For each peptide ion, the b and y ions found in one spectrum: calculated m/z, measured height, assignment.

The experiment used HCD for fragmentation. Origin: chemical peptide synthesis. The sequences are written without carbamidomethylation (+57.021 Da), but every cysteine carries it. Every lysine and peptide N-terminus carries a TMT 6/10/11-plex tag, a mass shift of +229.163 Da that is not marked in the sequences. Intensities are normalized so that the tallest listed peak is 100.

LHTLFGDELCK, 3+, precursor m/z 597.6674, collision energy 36
<pre>
240.660 : 12 = b2 2+
268.657 : 10 = y2 2+
291.184 : 47 = b3 2+
325.199 : 2 = y3 2+
343.254 : 12 = b1
347.726 : 23 = b4 2+
376.276 : 50 = y1
421.260 : 9 = b5 2+
449.771 : 7 = b6 2+
480.313 : 25 = b2
507.285 : 44 = b7 2+
536.306 : 100 = y2
571.806 : 19 = b8 2+
581.361 : 34 = b3
628.348 : 1 = b9 2+
649.390 : 30 = y3
694.445 : 22 = b4
778.433 : 11 = y4
841.513 : 4 = b5
893.460 : 6 = y5
898.535 : 2 = b6
950.481 : 13 = y6
1013.562 : 5 = b7
1097.550 : 8 = y7
1142.604 : 4 = b8
</pre>

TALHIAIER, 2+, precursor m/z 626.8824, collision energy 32
<pre>
175.119 : 100 = y1
304.162 : 7 = y2
326.703 : 69 = b4 2+
331.218 : 27 = b1
383.245 : 34 = b5 2+
402.255 : 31 = b2
417.246 : 7 = y3
418.763 : 88 = b6 2+
475.305 : 19 = b7 2+
488.283 : 21 = y4
515.339 : 59 = b3
539.827 : 19 = b8 2+
601.367 : 23 = y5
652.398 : 81 = b4
738.426 : 51 = y6
765.482 : 48 = b5
836.519 : 46 = b6
851.510 : 29 = y7
922.547 : 61 = y8
949.603 : 29 = b7
1078.646 : 65 = b8
</pre>

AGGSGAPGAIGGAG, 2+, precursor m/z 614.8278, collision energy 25
<pre>
147.076 : 8 = y2
204.098 : 4 = y3
261.119 : 16 = y4
374.203 : 11 = y5
445.241 : 2 = y6
502.282 : 2 = b4
559.304 : 4 = b5
599.315 : 33 = y8
630.341 : 100 = b6
727.373 : 1 = y10
784.415 : 12 = b8
855.452 : 60 = b9
968.536 : 27 = b10
1025.558 : 6 = b11
1082.579 : 2 = b12
</pre>